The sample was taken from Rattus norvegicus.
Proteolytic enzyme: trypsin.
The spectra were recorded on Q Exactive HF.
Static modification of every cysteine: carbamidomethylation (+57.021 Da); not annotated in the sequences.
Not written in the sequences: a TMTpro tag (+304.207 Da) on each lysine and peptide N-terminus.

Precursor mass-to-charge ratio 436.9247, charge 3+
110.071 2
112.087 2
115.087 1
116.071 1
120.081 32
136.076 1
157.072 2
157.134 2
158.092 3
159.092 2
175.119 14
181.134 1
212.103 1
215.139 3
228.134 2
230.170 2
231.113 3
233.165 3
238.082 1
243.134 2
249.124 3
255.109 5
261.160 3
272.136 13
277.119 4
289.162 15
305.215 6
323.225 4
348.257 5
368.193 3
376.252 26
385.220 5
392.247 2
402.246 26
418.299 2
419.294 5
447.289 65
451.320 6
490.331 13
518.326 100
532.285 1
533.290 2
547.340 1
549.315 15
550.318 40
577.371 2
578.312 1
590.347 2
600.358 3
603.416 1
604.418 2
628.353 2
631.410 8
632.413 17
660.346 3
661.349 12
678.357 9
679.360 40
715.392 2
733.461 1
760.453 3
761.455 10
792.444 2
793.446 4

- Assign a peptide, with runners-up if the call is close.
  AAALEFLNR - 0.99

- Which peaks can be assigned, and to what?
  y1 = 175.119, y2 = 289.162, y3 = 402.246, y4 = 549.315, y5 = 678.357, b1 = 376.252, b2 = 447.289, b3 = 518.326, b4 = 631.410, b5 = 760.453, y1-NH3 = 158.092, y2-NH3 = 272.136, y3-NH3 = 385.220, y4-NH3 = 532.285, y5-H2O = 660.346, a1 = 348.257, a2 = 419.294, a3 = 490.331, a4 = 603.416, internal LE-CO = 215.139, internal LN = 228.134, internal FL-CO = 233.165, internal LE = 243.134, internal EF-CO = 249.124, internal FL = 261.160, internal EF = 277.119, immonium R-NH3 = 112.087, immonium F = 120.081, cleaved tag = 305.215

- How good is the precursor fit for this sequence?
  Calculated m/z: 436.9247; error: 0.0 ppm.

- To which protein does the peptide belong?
  Stress-induced-phosphoprotein 1 (Stip1, O35814), residues 79 to 87.

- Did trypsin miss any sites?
  None were missed.